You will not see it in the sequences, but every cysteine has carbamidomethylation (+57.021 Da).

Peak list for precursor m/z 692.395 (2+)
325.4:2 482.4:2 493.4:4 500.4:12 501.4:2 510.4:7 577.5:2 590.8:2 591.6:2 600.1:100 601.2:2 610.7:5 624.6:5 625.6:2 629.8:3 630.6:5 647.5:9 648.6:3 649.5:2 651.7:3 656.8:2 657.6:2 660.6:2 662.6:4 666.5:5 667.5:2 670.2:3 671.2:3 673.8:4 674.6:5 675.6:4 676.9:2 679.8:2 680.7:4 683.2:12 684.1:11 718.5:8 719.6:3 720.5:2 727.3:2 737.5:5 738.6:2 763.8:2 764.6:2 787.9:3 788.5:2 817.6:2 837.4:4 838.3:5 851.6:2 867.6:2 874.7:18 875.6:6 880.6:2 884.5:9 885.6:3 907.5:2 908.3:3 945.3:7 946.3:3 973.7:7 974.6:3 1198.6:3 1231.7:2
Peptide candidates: {"ANPQVGVAFPHIK(+6)": 0.99}
Modifications: a heavy SILAC label on K13; Molecular formula: C58[13C]6H100N18O16; Bonds covered: 8 of 12; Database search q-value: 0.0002; Protein match: X-ray repair cross-complementing protein 5 (XRCC5, P13010); Location: 401-413; Taxon: Homo sapiens; Observed mass: 1382.775 Da; Order taken from the database: A1-N2, P3-Q4, P10-I12
Annotation:
y4: 500.4
y5: 647.5
y6: 718.5
y7: 817.6
y8: 874.7
y9: 973.7
y11(2+): 600.1
b5: 510.4
b7: 666.5
b8: 737.5
b9: 884.5
b12: 1231.7
b5-17: 493.4
b9-17: 867.6
parent-18(2+): 683.2
y4+i: 501.4
b7+i: 667.5
b8+i: 738.6
y8+i: 875.6
b9+i: 885.6
y9+i: 974.6

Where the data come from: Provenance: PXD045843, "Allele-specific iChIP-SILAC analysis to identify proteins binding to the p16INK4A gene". In terms of species, the sample is from Homo sapiens. Insertional ChIP (iChIP) was used to identify proteins binding to the p16INK4A gene in the human colon cancer cell line HCT116. A LexA-binding element was knocked into the p16INK4A promoter, a 3xFLAG-tagged LexA DNA-binding domain was expressed, and heavy and light SILAC-labelled cells were mixed, immunoprecipitated with anti-FLAG and analysed by LC-MS/MS. The sample: strain: HCT116; material: cells; treatment: anti-FLAG immunoprecipitation (iChIP of p16INK4A locus). Proteins were digested with trypsin. For these measurements the instrument was LTQ Orbitrap Velos and fragmentation was done by CID. Expect fragment mass errors of up to 0.5 m/z.